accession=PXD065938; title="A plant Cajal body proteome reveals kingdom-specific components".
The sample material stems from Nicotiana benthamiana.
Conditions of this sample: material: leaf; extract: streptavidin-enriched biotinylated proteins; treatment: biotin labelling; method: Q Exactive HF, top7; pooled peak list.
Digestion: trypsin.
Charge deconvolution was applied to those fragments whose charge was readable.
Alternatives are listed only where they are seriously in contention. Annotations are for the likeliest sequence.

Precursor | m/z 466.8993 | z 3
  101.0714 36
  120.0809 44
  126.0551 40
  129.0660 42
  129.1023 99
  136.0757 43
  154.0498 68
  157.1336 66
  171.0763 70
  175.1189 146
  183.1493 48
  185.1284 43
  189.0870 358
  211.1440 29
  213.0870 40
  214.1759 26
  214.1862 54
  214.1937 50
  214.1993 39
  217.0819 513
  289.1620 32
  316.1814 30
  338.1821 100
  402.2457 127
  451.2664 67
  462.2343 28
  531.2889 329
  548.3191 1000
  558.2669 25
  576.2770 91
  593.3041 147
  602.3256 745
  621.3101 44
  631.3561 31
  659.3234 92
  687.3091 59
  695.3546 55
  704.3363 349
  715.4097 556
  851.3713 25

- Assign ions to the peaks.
  175.1189 (y1) | 338.1821 (y2) | 451.2664 (y3) | 548.3191 (y4) | 695.3546 (y5) | 462.2343 (b4) | 576.2770 (b6) | 704.3363 (b7) | 851.3713 (b8) | 531.2889 (y4-NH3) | 631.3561 (y5-CH4SO) | 558.2669 (b6-H2O) | 687.3091 (b7-NH3) | 183.1493 (PL-CO internal) | 211.1440 (PL internal) | 101.0714 (immonium Q) | 120.0809 (immonium F) | 136.0757 (immonium Y)

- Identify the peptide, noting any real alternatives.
  KGFEGGQM[Oxidation]PLYR
Confidence: 0.99

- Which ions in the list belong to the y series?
  y1, y2, y3, y4 and y5.

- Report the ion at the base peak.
  Identity of m/z 548.3191: y4 - the last 4 residues (PLYR), charge 1+.

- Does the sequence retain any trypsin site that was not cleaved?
  Missed sites: 1, after K1.